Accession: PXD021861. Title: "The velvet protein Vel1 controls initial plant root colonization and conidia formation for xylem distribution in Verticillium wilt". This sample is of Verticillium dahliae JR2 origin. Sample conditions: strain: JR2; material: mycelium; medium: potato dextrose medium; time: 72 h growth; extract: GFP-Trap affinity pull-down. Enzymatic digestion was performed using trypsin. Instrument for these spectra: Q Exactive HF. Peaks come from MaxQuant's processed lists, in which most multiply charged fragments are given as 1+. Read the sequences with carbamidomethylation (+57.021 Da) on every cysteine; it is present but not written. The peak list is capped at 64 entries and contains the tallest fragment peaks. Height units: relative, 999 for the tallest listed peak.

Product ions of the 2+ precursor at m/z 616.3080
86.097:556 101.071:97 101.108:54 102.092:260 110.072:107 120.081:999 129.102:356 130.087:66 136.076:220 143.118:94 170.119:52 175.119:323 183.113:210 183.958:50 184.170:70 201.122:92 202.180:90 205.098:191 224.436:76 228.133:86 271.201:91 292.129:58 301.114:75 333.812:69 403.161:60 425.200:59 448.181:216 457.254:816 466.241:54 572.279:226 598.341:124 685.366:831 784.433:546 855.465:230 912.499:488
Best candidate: GDFGAVLDGPQR 0.99
Calculated monoisotopic mass: 1230.5993 Da
Precursor mass error: +1.7 ppm
Backbone bonds with an ion: 7 of 11
Organism: Verticillium dahliae
Residues whose order the peaks leave open: G1-F3, G9-Q11
Assignments: 86.097 [imm L/I] | 101.071 [imm Q] | 120.081 [imm F] | 175.119 [y(1)] | 205.098 [internal FG] | 228.133 [internal GAV] | 292.129 [a(3)] | 448.181 [b(5)] | 457.254 [y(4)] | 572.279 [y(5)] | 685.366 [y(6)] | 784.433 [y(7)] | 855.465 [y(8)] | 912.499 [y(9)]